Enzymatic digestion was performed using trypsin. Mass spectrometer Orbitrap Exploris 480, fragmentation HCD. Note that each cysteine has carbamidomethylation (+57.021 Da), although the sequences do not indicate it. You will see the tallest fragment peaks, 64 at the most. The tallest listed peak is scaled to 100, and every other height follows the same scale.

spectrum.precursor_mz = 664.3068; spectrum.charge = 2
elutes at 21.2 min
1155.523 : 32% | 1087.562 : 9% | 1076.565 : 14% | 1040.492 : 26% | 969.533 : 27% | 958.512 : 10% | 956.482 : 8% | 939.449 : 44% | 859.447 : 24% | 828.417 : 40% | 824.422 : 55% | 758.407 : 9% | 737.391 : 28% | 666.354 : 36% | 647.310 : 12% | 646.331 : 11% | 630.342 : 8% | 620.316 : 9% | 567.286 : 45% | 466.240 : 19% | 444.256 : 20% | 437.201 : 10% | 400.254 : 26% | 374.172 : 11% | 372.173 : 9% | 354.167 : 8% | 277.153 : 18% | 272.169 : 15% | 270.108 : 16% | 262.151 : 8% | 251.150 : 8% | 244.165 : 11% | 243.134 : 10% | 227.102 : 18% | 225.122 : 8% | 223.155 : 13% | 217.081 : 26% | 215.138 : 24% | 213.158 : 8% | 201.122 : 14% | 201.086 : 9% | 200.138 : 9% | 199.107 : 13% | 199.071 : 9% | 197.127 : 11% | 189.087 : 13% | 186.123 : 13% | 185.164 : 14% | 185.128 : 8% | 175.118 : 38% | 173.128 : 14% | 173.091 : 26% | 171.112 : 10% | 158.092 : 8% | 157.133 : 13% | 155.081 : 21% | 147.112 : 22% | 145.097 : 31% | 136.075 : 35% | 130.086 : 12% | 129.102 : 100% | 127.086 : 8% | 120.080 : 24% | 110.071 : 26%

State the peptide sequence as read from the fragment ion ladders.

For the precursor at m/z 664.3068 in charge state 2+, the neutral mass is 1326.599 Da.

y ladder, read from the C-terminal end, beginning with water plus a proton (19.018):
y1 175.118: +156.100 = R
y2 262.151: +87.033 = S
y4 466.240: +204.089 = maybe F + G; order not shown
y5 567.286: +101.046 = T
y6 666.354: +99.068 = V
y7 737.391: +71.037 = A
y8 824.422: +87.031 = S
y9 939.449: +115.027 = D
y10 1040.492: +101.043 = T
y11 1155.523: +115.031 = D
How far from the last y ion to MH+? 172.08 = maybe A + T; order not shown

These steps get as far as [172.08]DTDSAVT[204.089]SR, leaving the gaps open.

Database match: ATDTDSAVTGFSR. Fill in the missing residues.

Gap 172.08 -> AT (172.085)
Gap 204.089 -> GF (204.090)
The whole peptide comes to 1326.605 Da, against 1326.599 measured.

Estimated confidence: 0.99
Marked peaks: 120.080 [immonium F] | 145.097 [a2] | 155.081 [b2-H2O] | 158.092 [y1-NH3] | 173.091 [b2] | 175.118 [y1] | 262.151 [y2] | 270.108 [b3-H2O] | 466.240 [y4] | 567.286 [y5] | 666.354 [y6] | 737.391 [y7] | 824.422 [y8] | 939.449 [y9] | 1040.492 [y10] | 1155.523 [y11]